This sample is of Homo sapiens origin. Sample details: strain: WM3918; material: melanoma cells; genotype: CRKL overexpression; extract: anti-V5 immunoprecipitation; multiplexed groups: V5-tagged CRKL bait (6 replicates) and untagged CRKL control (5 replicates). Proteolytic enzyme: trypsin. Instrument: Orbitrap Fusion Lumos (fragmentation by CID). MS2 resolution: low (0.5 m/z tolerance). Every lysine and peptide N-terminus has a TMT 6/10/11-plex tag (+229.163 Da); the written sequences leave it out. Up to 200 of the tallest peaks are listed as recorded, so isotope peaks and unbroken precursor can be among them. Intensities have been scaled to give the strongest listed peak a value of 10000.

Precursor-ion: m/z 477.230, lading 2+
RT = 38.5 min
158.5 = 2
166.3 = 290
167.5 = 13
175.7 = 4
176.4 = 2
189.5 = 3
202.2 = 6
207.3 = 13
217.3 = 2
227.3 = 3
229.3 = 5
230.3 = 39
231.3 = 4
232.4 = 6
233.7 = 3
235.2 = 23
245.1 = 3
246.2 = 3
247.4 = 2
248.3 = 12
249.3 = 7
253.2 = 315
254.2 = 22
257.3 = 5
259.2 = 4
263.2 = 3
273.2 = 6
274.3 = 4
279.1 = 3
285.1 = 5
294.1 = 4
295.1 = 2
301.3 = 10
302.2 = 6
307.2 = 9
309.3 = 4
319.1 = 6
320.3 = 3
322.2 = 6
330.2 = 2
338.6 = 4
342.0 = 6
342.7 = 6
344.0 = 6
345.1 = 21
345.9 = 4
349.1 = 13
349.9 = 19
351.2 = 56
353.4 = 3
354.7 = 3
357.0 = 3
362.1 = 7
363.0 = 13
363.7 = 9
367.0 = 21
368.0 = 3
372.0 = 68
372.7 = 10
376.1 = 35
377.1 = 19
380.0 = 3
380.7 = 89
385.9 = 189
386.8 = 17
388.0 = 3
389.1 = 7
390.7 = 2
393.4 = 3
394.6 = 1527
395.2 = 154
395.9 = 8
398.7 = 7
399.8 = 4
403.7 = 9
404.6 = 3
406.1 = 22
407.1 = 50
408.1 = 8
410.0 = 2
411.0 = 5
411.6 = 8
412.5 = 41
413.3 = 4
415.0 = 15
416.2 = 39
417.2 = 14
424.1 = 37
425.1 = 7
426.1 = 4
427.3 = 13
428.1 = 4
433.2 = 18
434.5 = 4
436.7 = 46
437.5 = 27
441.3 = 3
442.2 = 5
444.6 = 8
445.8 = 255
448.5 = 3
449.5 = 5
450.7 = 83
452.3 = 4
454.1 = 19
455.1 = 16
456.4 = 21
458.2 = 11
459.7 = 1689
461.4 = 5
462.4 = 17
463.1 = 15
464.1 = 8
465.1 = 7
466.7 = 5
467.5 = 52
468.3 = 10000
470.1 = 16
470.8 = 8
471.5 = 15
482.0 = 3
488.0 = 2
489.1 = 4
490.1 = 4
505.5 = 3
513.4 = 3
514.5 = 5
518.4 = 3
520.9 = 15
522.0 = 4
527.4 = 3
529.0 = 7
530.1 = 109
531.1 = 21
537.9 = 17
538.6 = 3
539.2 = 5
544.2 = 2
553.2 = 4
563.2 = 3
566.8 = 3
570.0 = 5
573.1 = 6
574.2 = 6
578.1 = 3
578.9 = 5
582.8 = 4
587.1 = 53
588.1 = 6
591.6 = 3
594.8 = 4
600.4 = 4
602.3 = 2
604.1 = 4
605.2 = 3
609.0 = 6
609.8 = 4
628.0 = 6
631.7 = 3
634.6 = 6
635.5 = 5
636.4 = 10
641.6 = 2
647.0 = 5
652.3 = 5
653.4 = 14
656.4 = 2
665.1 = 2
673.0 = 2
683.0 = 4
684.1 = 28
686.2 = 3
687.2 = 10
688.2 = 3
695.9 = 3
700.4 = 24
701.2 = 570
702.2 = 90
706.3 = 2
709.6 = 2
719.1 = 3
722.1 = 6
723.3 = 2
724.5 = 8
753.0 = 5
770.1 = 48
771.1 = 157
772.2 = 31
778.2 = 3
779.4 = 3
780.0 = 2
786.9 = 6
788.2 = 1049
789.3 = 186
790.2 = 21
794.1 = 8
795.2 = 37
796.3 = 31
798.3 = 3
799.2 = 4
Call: DANGNSF
Certainty: probable, 95%
Could also be: none
Mods: only the fixed ones | Molecular formula: C37[13C]4H61N10[15N]O15 | Intensity explained: 66% | Bonds covered: 2 of 6 | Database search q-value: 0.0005 | Order taken from the database: D1-N5
Annotation: y2 at 253.2; prec-H2O++ at 468.3; b5 at 701.2; b5 13C at 702.2; b6 at 788.2; b6 13C at 789.3